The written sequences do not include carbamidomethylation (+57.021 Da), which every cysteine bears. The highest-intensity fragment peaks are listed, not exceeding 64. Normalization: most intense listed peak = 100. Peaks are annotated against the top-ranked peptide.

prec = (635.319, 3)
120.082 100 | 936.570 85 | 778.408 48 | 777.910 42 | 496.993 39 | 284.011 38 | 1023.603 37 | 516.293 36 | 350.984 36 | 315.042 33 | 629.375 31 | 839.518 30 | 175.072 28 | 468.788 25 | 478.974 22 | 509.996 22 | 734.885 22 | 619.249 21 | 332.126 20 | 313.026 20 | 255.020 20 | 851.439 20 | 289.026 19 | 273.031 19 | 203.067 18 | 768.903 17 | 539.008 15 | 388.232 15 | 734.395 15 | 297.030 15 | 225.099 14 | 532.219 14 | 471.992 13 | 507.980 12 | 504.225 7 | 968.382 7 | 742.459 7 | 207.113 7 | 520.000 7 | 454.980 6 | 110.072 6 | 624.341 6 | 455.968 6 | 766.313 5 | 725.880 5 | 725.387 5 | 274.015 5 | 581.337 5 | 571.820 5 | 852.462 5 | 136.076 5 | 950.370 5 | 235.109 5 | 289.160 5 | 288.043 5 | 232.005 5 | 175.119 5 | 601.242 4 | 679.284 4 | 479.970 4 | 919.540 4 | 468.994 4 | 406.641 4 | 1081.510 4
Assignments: 110.072 imm. H, 120.082 imm. F, 136.076 imm. Y, 175.072 a2, 175.119 y1, 203.067 b2, 207.113 int SF-28, 225.099 int SH, 235.109 int SF, 289.160 y2, 332.126 b3-18, 388.232 y3, 468.788 y8^2, 516.293 y4, 571.820 y10-18^2, 624.341 y11^2, 629.375 y5, 725.387 y13-18^2, 725.880 y13-17^2, 734.395 y13^2, 742.459 y6, 768.903 y14-18^2, 777.910 y14^2, 778.408 y14^2 isotope, 839.518 y7, 851.439 y15^2, 919.540 y8-17, 936.570 y8, 950.370 b9-18, 968.382 b9, 1023.603 y9
Shortlist:
1. N(deam)SFSGYSHSPPLLQVNR: 0.99
PTMs: deamidation on N1 | Elemental formula: C84H126N24O27 | Bonds covered: 13 of 16 | Source protein: Nuclear factor interleukin-3-regulated protein (NFIL3, Q16649) | Organism: Homo sapiens | Observed mass: 1902.935 Da

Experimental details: Organism of origin: Homo sapiens. Fragmented using HCD.